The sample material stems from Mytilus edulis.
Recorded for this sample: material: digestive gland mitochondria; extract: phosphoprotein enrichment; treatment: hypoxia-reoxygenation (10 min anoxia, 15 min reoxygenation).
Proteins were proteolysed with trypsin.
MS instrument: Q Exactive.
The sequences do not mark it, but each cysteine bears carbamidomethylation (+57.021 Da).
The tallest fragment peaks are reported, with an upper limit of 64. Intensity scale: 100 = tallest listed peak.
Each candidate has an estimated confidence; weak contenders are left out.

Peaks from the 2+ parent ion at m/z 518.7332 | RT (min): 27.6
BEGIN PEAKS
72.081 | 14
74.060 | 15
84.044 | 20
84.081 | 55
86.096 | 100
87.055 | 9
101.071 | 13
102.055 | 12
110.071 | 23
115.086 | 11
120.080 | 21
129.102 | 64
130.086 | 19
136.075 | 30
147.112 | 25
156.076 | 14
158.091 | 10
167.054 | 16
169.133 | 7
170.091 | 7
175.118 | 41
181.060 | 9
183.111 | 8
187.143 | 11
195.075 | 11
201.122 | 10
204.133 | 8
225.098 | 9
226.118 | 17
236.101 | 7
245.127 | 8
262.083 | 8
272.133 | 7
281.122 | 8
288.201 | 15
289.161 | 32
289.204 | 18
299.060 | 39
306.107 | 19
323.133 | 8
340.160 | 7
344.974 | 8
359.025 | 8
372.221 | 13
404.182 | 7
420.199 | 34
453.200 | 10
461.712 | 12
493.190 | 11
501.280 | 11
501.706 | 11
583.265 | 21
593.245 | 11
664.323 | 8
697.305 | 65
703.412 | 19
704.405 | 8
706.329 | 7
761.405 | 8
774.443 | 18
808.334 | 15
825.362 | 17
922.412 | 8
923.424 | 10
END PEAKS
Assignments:
m/z 175.118: y1 +R
m/z 289.161: y3 +GG
m/z 420.199: y4 +M
m/z 583.265: y5 +Y
m/z 697.305: y6 +N
m/z 825.362: y7 +Q
m/z 922.412: y8 +P
m/z 461.712: y8++
m/z 340.160: b3 +NPQ
m/z 158.091: y1-NH3
m/z 272.133: y3-NH3
m/z 808.334: y7-NH3
m/z 453.200: y8-NH3++
m/z 195.075: b2-NH3
m/z 323.133: b3-NH3
m/z 87.055: a1
m/z 84.044: immonium Q-NH3
m/z 101.071: immonium Q
m/z 136.075: immonium Y
Peptide matches:
- NPQNYMGGR [firm]
Elemental formula: C42H65N15O14S | Calculated mass: 1035.4556 Da | Precursor error: -3.6 ppm | Share of listed intensity explained: 33% | Cleavages seen: 7 of 8 | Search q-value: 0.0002 | Order not fixed by the main ion series: none